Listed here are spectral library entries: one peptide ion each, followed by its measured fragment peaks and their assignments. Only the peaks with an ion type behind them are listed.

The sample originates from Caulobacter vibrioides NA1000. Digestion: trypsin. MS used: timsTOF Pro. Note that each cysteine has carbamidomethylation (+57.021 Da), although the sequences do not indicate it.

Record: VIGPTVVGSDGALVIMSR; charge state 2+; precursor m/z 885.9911
[262.149, 3] <y2>
[355.195, 5] <internal GPTV>
[393.190, 5] <y3>
[450.268, 4] <b5-H2O>
[468.278, 2] <b5>
[506.276, 3] <y4>
[539.357, 4] <a6>
[549.337, 10] <b6-H2O>
[567.350, 22] <b6>
[605.340, 5] <y5>
[638.425, 4] <a7>
[648.404, 3] <b7-H2O>
[666.410, 11] <b7>
[723.441, 2] <b8>
[770.911, 2] <y16-H2O²⁺>
[876.995, 1] <parent-H2O²⁺>
[961.506, 2] <y9>
[1048.551, 6] <y10>
[1105.563, 17] <y11>
[1204.637, 7] <y12>
[1265.694, 1] <b14>
[1404.767, 1] <y14>
[1405.759, 1] <y14 isotope>
[1501.802, 11] <y15>
[1558.823, 25] <y16>
[1671.903, 7] <y17>
[1770.978, 100] <parent>
Estimated probability: 0.99

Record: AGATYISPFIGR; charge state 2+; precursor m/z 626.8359
[283.137, 3] <b4-H2O>
[301.150, 5] <b4>
[332.159, 3] <internal SPF>
[336.154, 6] <internal ATY>
[345.225, 2] <y3>
[436.216, 5] <a5>
[446.201, 17] <b5-H2O>
[464.213, 12] <b5>
[492.290, 7] <y4>
[549.303, 4] <a6>
[554.299, 5] <y10-NH3²⁺>
[559.286, 9] <b6-H2O>
[572.318, 3] <y5-NH3>
[577.297, 3] <b6>
[582.309, 1] <y11-H2O²⁺>
[589.343, 52] <y5>
[636.331, 1] <a7>
[659.348, 2] <y6-NH3>
[664.332, 5] <b7>
[676.377, 100] <y6>
[789.461, 69] <y7>
[952.524, 31] <y8>
[1036.549, 1] <y9-NH3>
[1053.571, 12] <y9>
Estimated probability: 0.99

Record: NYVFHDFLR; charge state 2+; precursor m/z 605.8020
[250.115, 16] <a2>
[278.112, 13] <b2>
[524.249, 12] <b4>
[548.775, 9] <y8²⁺>
[550.294, 5] <y4>
[687.360, 19] <y5>
[834.424, 100] <y6>
[933.493, 5] <y7>
Estimated probability: 0.99

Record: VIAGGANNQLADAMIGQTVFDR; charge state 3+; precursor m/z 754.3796
[213.156, 4] <b2>
[299.171, 5] <internal IGQ>
[459.246, 5] <y8-H2O²⁺>
[536.285, 7] <y4>
[560.766, 4] <y10-NH3²⁺>
[637.334, 7] <y5>
[697.366, 4] <b8>
[747.372, 6] <y6-H2O>
[765.389, 9] <y6>
[808.389, 5] <b9-NH3>
[822.406, 100] <y7>
[825.424, 24] <b9>
[935.492, 21] <y8>
[989.482, 4] <y19²⁺>
[1025.006, 5] <y20²⁺>
[1066.537, 4] <y9>
[1124.569, 4] <b12>
Estimated probability: 0.99